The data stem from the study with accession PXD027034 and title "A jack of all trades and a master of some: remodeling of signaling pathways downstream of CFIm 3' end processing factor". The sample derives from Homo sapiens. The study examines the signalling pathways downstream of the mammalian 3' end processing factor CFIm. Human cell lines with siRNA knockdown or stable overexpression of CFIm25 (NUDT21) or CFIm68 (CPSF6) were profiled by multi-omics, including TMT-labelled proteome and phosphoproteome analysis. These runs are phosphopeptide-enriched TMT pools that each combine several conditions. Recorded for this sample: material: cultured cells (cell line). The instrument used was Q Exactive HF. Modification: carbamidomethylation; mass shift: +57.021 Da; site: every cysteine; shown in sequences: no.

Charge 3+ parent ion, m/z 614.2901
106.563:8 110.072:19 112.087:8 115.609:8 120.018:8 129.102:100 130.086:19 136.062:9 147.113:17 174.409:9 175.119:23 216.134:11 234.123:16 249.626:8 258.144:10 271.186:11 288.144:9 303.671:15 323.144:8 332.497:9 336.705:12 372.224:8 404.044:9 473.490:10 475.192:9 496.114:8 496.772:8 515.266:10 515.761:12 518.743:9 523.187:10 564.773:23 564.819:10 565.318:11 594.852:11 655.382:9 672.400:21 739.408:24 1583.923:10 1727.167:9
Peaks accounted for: no assignments
Candidate peptides: unknown
Observed mass: 1839.848 Da